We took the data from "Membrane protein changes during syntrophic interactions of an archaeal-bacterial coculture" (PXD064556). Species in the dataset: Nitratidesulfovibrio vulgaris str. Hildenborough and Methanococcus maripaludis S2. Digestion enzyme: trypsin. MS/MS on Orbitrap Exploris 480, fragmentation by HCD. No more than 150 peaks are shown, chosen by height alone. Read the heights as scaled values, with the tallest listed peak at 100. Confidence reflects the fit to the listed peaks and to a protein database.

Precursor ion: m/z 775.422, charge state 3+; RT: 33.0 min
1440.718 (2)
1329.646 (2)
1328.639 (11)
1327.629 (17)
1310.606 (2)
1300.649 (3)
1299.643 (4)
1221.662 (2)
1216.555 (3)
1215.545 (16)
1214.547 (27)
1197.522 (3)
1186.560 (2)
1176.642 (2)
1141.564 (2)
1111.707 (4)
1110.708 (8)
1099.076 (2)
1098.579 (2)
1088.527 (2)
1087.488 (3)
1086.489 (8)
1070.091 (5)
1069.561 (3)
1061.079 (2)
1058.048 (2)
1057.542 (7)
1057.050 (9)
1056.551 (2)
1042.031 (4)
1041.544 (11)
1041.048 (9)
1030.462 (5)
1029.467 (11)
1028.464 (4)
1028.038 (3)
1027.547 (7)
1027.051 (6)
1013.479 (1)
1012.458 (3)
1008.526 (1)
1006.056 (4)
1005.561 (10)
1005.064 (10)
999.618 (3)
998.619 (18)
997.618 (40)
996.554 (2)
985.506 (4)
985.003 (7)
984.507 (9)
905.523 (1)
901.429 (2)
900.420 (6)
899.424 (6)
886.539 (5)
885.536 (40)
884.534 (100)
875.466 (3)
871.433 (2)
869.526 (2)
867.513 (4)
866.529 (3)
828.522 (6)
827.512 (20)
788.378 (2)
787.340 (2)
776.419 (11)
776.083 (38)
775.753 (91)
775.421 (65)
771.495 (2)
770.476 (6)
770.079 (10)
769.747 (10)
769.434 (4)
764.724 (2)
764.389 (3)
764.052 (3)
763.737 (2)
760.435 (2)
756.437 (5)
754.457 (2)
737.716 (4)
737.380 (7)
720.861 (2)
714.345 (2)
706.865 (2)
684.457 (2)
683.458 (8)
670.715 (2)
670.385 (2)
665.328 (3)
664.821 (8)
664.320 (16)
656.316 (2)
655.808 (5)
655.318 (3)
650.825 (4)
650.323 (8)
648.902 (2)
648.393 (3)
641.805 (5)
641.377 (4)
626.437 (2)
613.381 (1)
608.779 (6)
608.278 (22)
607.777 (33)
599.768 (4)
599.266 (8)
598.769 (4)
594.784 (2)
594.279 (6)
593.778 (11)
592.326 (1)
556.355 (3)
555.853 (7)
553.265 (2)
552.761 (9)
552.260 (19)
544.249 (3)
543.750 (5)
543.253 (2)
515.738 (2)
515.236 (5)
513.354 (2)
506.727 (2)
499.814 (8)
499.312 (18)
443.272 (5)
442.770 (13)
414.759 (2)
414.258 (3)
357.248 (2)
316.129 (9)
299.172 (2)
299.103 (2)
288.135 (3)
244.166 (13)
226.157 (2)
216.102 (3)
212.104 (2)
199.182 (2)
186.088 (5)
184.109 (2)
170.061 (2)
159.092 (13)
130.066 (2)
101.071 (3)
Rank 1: WEAERDLEGQLLGGSGLRIPK (0.99)
Modifications: none | Molecular formula: C102H166N30O32 | Calculated mass: 2323.2284 Da | Backbone bonds with an ion: 13 of 20 | From protein: 5-formaminoimidazole-4-carboxamide-1-(beta)-D-ribofuranosyl 5'-monophosphate synthetase (purP, Q6LXH8) | Taxon: Methanococcus maripaludis | Neutral mass: 2323.244 Da
Explained peaks: Q immonium (101.071), W immonium (159.092), internal GQ (186.088), y2-18 (226.157), y2 (244.166), a2 (288.135), internal GQL (299.172), b2 (316.129), y3 (357.248), y8^2 (414.258), y8^2 13C (414.759), y9^2 (442.770), y9^2 13C (443.272), y10^2 (499.312), y10^2 13C (499.814), b8-17^2 (506.727), y4 (513.354), b8^2 (515.236), b8^2 13C (515.738), b9^2 (543.750), b9^2 13C (544.249), y11^2 (555.853), y11^2 13C (556.355), b10-18^2 (598.769), b10-17^2 (599.266), b10-17^2 13C (599.768), b10^2 (607.777), b10^2 13C (608.278), b10^2 13C2 (608.779), y5 (626.437), y13^2 (648.393), b11-18^2 (655.318), b11-17^2 (655.808), b11-17^2 13C (656.316), b11^2 (664.320), b11^2 13C (664.821), b11^2 13C2 (665.328), y6 (683.458), y6 13C (684.457), b12^2 (720.861), precursor-17^3 (769.747), precursor-17^3 13C (770.079), precursor^3 (775.421), precursor^3 13C (775.753), precursor^3 13C2 (776.083), precursor^3 13C3 (776.419), b6 (787.340), y8 (827.512), y8 13C (828.522), y9-18 (866.529), y9-17 (867.513), y9 (884.534), y9 13C (885.536), y9 13C2 (886.539), b18^2 (984.507), b18^2 13C (985.003), b18^2 13C2 (985.506), y19-17^2 (996.554), y10 (997.618), y10 13C (998.619), y10 13C2 (999.618), y19^2 (1005.064), y19^2 13C (1005.561), y19^2 13C2 (1006.056), b8 (1029.467), b8 13C (1030.462), b19^2 (1041.048), b19^2 13C (1041.544), y20-17^2 (1061.079), b9 (1086.489), b9 13C (1087.488), y11 (1110.708), y11 13C (1111.707), a10 (1186.560), b10-17 (1197.522), b10 (1214.547), b10 13C (1215.545), b10 13C2 (1216.555), a11 (1299.643), a11 13C (1300.649), b11-17 (1310.606), b11 (1327.629), b11 13C (1328.639), b11 13C2 (1329.646), b12 (1440.718)